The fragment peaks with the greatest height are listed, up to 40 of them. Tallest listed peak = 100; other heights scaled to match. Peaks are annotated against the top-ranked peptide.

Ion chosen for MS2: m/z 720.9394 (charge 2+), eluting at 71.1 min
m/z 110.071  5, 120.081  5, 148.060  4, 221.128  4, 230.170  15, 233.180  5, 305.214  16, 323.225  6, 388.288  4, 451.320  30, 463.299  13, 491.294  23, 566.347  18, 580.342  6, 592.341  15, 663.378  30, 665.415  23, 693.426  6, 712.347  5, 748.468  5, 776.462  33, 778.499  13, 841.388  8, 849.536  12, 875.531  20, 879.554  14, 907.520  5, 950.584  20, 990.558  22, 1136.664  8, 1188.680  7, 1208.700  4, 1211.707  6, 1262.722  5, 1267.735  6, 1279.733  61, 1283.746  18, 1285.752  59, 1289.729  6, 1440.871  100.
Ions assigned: y1 +K[TMTpro] (451.320) | y2 +D (566.347) | y3 +V (665.415) | y4 +I (778.499) | y5 +A (849.536) | y6 +T (950.584) | b1 +[TMTpro]-W (491.294) | b2 +T (592.341) | b3 +A (663.378) | b4 +I (776.462) | b5 +V (875.531) | b6 +D (990.558) | a1 (463.299) | a4 (748.468) | prec (1440.871) | whole tag (305.214)
Peptide call: [TMTpro]-WTAIVDK[TMTpro]
Reliability: 99%
Lower-ranked matches: none close
Modifications: a TMTpro tag on the N-terminus and a TMTpro tag on K7 | Monoisotopic mass: 1439.8633 Da | Bonds covered: 6 of 6 | Observed mass: 1439.864 Da | Residues the ladder does not order: none

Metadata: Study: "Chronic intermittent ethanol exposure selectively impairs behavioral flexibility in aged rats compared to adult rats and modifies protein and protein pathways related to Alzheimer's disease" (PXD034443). The sample under study is from Rattus norvegicus. Sample details: material: hippocampus; time: young adult (8 weeks old at start); tmt mix: ethanol gavage and water gavage rats; fraction: 14. Proteins were digested with trypsin. Source instrument: Q Exactive HF.